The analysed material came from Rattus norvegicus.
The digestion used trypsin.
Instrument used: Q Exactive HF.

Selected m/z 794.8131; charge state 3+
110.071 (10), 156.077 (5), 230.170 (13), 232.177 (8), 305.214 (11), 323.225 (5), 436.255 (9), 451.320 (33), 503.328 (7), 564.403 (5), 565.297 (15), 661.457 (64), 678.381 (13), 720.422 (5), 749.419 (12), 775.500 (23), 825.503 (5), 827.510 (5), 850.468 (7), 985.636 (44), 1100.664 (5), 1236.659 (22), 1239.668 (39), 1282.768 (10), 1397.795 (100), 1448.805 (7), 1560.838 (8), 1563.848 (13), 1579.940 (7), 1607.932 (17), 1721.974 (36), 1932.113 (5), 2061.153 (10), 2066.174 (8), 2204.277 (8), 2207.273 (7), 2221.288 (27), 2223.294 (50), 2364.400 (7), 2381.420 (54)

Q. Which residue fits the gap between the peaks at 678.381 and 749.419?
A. A gap of 71.038 fits alanine (A), residue mass 71.037.

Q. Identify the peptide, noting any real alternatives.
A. (+304.21)-MEIATK(+304.21)DPLNPIK(+304.21)
Certainty: 99%

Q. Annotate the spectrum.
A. 305.214 = intact tag, 436.255 = b1, 451.320 = y1, 564.403 = y2, 565.297 = b2, 661.457 = y3, 678.381 = b3, 720.422 = internal-ATK(+304.21)D, 749.419 = b4, 775.500 = y4, 850.468 = b5, 985.636 = y6, 1100.664 = y7, 1282.768 = b6, 1397.795 = b7, 1579.940 = a9, 1607.932 = b9, 1721.974 = b10, 1932.113 = b12

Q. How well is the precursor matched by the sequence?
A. Calculation gives m/z 794.8131, hence an error of 0.0 ppm.

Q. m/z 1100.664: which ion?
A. That's y7 at m/z 1100.664, in other words the last 7 residues (DPLNPIK), charge 1+.

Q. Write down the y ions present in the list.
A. y1, y2, y3, y4, y6 and y7.